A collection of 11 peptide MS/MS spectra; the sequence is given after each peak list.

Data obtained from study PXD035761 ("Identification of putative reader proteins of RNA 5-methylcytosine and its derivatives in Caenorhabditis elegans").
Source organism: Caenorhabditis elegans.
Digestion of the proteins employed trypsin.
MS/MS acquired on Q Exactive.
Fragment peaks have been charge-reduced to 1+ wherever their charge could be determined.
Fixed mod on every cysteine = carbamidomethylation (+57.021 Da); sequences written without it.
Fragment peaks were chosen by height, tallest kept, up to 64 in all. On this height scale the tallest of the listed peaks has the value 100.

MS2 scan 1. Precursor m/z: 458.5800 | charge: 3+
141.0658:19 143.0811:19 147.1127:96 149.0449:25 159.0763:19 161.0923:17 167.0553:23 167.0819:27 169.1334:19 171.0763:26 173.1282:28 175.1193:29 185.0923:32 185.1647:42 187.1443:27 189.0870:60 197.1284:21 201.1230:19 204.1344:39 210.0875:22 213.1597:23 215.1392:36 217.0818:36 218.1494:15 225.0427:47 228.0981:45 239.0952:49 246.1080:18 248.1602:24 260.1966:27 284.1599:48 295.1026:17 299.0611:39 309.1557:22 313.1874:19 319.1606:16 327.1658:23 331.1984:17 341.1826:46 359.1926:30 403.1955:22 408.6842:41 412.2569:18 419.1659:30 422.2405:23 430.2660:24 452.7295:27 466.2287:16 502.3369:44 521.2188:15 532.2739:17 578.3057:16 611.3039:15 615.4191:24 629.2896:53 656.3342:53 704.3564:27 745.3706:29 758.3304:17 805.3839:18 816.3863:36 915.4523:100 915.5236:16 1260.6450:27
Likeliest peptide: LSEEDNAILNKK (probable)
Assignments:
m/z 147.1127: y1
m/z 173.1282: a2
m/z 201.1230: b2
m/z 502.3369: y4
m/z 578.3057: y10-H2O(2+)
m/z 615.4191: y5
m/z 915.5236: y8
m/z 1260.6450: y11

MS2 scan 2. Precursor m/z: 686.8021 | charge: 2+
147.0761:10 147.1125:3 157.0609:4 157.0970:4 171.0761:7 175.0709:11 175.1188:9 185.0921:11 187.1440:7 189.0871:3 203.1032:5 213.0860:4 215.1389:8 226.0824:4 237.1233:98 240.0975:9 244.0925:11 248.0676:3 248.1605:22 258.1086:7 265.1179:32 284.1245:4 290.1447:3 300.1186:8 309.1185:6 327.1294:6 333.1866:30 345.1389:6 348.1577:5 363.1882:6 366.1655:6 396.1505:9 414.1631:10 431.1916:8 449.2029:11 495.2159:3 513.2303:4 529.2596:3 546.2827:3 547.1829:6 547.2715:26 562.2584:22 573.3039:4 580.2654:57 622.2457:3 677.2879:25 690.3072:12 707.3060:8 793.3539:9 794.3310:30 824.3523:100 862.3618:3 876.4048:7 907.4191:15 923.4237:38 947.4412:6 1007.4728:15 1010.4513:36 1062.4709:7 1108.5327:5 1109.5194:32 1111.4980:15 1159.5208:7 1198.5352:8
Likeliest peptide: SSSTSVFDNDGTR (confident)
Assignments:
m/z 147.0761: a2
m/z 157.0609: b2-H2O
m/z 175.0709: b2
m/z 175.1188: y1
m/z 244.0925: b3-H2O
m/z 333.1866: y3
m/z 345.1389: b4-H2O
m/z 431.1916: y4-NH3
m/z 449.2029: internal SVFD
m/z 562.2584: y5
m/z 677.2879: y6
m/z 824.3523: y7
m/z 923.4237: y8
m/z 1010.4513: y9
m/z 1111.4980: y10
m/z 1198.5352: y11

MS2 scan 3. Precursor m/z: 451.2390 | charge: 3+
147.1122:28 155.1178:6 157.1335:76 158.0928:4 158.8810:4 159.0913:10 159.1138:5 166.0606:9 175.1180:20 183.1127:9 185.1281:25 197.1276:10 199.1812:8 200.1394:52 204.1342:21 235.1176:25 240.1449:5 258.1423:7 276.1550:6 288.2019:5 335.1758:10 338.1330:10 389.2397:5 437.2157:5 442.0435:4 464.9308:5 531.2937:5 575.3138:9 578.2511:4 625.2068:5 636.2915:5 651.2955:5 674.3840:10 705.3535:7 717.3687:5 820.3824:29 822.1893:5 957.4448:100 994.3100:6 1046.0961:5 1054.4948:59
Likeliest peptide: ALLPHDLQEMGK (confident)
Assignments:
m/z 147.1122: y1
m/z 157.1335: a2
m/z 185.1281: b2
m/z 204.1342: y2
m/z 235.1176: internal PH
m/z 335.1758: y3
m/z 705.3535: y6
m/z 820.3824: y7
m/z 957.4448: y8
m/z 1054.4948: y9

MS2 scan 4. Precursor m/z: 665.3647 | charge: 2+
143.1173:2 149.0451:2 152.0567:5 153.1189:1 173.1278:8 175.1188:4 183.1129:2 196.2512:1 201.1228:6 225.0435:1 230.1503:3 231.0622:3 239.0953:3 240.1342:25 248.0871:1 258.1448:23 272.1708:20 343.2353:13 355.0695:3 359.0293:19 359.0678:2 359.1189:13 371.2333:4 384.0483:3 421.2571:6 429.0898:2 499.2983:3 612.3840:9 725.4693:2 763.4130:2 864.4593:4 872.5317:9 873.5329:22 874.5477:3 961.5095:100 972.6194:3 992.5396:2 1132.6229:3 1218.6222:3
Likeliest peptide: DDQVFLLQVPR (confident)
Assignments:
m/z 175.1188: y1
m/z 231.0622: b2
m/z 272.1708: y2
m/z 359.1189: b3
m/z 371.2333: y3
m/z 499.2983: y4
m/z 612.3840: y5
m/z 725.4693: y6
m/z 872.5317: y7

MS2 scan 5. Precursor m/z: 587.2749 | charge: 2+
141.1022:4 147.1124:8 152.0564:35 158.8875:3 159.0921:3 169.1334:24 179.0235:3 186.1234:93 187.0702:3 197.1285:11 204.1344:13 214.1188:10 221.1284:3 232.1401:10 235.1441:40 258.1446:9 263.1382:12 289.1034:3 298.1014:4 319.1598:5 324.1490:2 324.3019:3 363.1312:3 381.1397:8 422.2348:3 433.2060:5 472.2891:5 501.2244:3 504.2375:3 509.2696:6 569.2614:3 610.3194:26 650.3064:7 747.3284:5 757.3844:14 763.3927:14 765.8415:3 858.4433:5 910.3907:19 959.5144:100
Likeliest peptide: EGETFTSFQK (probable)
Assignments:
m/z 147.1124: y1
m/z 187.0702: b2
m/z 258.1446: y2-NH3
m/z 298.1014: b3-H2O
m/z 422.2348: y3
m/z 509.2696: y4
m/z 610.3194: y5
m/z 757.3844: y6

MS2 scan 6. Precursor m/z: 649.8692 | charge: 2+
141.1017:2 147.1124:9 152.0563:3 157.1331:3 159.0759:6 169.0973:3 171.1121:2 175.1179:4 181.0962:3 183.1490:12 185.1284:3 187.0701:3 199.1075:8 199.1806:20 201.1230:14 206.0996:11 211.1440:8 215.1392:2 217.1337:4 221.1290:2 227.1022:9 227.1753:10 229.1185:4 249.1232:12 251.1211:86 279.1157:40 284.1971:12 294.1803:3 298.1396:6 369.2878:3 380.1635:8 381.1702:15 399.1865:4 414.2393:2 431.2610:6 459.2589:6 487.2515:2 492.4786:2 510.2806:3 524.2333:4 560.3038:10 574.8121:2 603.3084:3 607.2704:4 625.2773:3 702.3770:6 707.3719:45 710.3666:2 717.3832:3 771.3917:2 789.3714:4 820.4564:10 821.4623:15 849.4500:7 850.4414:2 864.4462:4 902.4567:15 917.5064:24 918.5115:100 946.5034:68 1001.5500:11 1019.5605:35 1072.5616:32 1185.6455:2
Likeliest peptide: ILGIINEELER (probable)
Assignments:
m/z 175.1179: y1
m/z 199.1806: a2
m/z 227.1753: b2
m/z 284.1971: b3
m/z 789.3714: y6
m/z 902.4567: y7
m/z 1072.5616: y9
m/z 1185.6455: y10

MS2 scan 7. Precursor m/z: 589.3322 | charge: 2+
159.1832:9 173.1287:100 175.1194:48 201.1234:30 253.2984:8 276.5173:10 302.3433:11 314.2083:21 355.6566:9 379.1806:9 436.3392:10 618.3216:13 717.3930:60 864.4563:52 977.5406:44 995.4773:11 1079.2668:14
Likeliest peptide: SILFVNTIDR (confident)
Assignments:
m/z 173.1287: a2
m/z 175.1194: y1
m/z 201.1234: b2
m/z 314.2083: b3
m/z 618.3216: y5
m/z 717.3930: y6
m/z 864.4563: y7
m/z 977.5406: y8

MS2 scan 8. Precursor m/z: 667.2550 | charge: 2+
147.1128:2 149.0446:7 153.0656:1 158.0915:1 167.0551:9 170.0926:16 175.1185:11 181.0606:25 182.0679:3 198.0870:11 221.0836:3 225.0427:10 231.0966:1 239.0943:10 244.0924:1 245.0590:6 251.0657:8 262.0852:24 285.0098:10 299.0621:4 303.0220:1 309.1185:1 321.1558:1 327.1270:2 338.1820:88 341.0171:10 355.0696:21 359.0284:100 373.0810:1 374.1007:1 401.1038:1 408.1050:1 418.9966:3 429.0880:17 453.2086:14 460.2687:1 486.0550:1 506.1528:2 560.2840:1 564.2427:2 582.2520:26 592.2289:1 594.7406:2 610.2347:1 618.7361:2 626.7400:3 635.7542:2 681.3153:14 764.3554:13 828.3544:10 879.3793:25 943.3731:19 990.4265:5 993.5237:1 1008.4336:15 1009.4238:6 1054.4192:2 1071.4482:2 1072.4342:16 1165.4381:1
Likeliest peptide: TCEESEFEM[Oxidation]R (probable)
Assignments:
m/z 158.0915: y1-NH3
m/z 175.1185: y1
m/z 262.0852: b2
m/z 879.3793: y7-CH4SO
m/z 943.3731: y7
m/z 1008.4336: y8-CH4SO
m/z 1054.4192: y8-H2O
m/z 1072.4342: y8

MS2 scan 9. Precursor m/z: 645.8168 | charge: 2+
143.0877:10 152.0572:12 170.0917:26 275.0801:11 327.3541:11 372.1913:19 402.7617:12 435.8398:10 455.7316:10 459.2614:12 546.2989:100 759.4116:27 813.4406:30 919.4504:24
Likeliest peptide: [Gln->pyro-Glu]-QFLCNVSGLNR (probable)
Assignments:
m/z 275.0801: internal CN
m/z 372.1913: b3
m/z 459.2614: y4
m/z 546.2989: y5
m/z 759.4116: y7
m/z 919.4504: y8

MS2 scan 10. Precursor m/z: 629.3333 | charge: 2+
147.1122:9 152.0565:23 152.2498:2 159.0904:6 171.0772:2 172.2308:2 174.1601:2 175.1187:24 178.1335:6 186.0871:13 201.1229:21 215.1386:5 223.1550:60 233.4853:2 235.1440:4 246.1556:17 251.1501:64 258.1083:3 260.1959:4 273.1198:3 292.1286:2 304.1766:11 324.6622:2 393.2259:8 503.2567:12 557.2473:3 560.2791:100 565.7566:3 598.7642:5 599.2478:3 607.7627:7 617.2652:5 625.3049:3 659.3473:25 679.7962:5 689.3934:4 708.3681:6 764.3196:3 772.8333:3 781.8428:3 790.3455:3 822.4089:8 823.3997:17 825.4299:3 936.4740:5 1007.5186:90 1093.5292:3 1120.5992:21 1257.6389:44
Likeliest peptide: HLALDTVDFAR (confident)
Assignments:
m/z 175.1187: y1
m/z 201.1229: internal TV
m/z 223.1550: a2
m/z 246.1556: y2
m/z 251.1501: b2
m/z 304.1766: b3-H2O
m/z 393.2259: y3
m/z 708.3681: y6
m/z 823.3997: y7
m/z 936.4740: y8
m/z 1007.5186: y9
m/z 1120.5992: y10

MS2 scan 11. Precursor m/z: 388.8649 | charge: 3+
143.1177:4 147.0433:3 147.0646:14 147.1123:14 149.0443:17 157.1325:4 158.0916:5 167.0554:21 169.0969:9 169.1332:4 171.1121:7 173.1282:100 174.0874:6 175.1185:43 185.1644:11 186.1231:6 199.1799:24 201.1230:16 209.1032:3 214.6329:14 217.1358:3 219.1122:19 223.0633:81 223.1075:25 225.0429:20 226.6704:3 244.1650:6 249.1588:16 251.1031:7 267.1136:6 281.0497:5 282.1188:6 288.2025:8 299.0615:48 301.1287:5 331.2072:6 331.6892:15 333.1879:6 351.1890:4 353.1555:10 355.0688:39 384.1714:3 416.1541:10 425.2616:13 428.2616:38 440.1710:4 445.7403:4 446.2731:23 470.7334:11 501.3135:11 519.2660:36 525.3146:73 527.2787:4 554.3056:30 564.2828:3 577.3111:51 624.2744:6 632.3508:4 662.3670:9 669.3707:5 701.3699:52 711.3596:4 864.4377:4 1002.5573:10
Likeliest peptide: VNSYFEHIR (confident)
Assignments:
m/z 158.0916: y1-NH3
m/z 175.1185: y1
m/z 186.1231: a2
m/z 288.2025: y2
m/z 351.1890: y5(2+)
m/z 425.2616: y3
m/z 554.3056: y4
m/z 701.3699: y5
m/z 864.4377: y6